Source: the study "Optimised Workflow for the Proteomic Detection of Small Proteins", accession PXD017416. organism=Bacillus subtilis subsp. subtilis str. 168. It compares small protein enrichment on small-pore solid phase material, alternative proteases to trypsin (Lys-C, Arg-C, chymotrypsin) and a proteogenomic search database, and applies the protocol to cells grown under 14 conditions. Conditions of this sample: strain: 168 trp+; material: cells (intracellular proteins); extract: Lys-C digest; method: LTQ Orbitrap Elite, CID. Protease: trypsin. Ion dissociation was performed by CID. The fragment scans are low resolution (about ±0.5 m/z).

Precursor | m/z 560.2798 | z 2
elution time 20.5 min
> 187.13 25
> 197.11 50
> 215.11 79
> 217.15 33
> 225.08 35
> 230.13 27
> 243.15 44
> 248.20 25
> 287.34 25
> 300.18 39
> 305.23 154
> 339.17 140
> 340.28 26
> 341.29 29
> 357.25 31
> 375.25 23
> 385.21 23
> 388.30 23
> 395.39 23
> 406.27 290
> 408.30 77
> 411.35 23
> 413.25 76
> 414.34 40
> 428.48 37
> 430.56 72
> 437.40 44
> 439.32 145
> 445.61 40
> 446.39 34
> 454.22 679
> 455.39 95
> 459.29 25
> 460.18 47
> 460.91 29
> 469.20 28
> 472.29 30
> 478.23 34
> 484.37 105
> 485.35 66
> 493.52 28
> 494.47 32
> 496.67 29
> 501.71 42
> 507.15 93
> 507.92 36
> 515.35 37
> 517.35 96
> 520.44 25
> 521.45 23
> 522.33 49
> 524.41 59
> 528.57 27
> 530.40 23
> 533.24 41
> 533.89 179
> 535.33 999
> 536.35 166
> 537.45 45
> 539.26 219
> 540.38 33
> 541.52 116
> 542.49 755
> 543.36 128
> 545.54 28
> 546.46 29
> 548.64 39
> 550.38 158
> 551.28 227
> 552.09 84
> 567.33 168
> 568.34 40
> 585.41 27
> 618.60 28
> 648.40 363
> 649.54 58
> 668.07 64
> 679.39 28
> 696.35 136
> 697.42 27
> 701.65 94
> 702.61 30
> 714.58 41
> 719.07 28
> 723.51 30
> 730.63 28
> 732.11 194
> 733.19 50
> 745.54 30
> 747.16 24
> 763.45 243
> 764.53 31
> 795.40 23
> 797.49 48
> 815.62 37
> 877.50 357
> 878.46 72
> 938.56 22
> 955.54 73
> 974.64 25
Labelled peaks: 248.20 is y2 | 305.23 is y3 | 406.27 is y4 | 535.33 is y5 | 648.40 is y6 | 763.45 is y7 | 877.50 is y8 | 439.32 is y8²⁺ | 243.15 is b2 | 357.25 is b3 | 472.29 is b4 | 585.41 is b5 | 388.30 is y4-H2O | 517.35 is y5-H2O | 225.08 is b2-H2O | 339.17 is b3-H2O | 454.22 is b4-H2O | 567.33 is b5-H2O | 696.35 is b6-H2O | 797.49 is b7-H2O | 955.54 is b9-H2O | 215.11 is a2 | 551.28 is p-H2O²⁺ | 455.39 is b4-H2O 13C | 536.35 is y5 13C | 649.54 is y6 13C | 764.53 is y7 13C | 878.46 is y8 13C
Proposed sequence: EINDIETGTK
Estimated confidence: 99%
Runners-up: nothing close
Molecular formula: C46H78N12O20
Error: -0.4 ppm
Bonds covered: 7 of 9
Organism: Bacillus subtilis
Measured neutral mass: 1118.545 Da
Specificity: one end was not made by the enzyme
Order not shown by the fragments: E1-I2, T9-K10